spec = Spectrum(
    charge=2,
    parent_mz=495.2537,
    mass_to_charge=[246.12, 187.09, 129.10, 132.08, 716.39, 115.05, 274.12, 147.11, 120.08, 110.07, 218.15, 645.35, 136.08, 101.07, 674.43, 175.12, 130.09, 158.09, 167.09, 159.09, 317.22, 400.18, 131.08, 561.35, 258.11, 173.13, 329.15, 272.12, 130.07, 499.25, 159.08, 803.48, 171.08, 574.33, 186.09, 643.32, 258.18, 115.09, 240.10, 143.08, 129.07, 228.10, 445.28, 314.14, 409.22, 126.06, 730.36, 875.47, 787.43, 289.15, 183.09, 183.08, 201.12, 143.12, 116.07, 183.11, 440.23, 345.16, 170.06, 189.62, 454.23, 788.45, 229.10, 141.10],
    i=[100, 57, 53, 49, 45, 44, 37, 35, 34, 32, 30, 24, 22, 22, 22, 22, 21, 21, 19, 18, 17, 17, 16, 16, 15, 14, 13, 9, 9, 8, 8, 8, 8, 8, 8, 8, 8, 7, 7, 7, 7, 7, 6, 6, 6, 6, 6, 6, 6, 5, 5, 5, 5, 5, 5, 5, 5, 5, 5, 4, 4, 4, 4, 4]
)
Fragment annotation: 147.11 (y1 +K); 218.15 (y2 +A); 317.22 (y3 +V); 445.28 (y4 +Q); 574.33 (y5 +E); 645.35 (y6 +A); 716.39 (y7 +A); 274.12 (b2 +SW); 345.16 (b3 +A); 129.10 (y1-H2O); 130.09 (y1-NH3); 201.12 (y2-NH3); 246.12 (a2); 272.12 (internal AAE); 329.15 (internal AEQ); 400.18 (internal AAEQ); 101.07 (Q immonium); 159.09 (W immonium)
Proposed peptides: {"SWAAEQVAK": "confident"}
Molecular formula: C44H68N12O14; Calculated mass: 988.4978 Da; Intensity explained: 44%; From protein: Carbonic anhydrase (NCU08133, Q7S4J8); Residues: 85-93; Organism: Neurospora crassa; Observed mass: 988.493 Da

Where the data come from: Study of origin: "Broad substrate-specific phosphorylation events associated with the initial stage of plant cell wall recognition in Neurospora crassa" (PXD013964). This sample is of Neurospora crassa origin. Sample details: strain: FGSC 2489; genotype: wild type; medium: Vogel's salts, pre-grown on 2% sucrose; treatment: glucomannodextrins; dose: 2 mM; time: 2 minute. Digestion protease: trypsin. The spectra were recorded on Q Exactive.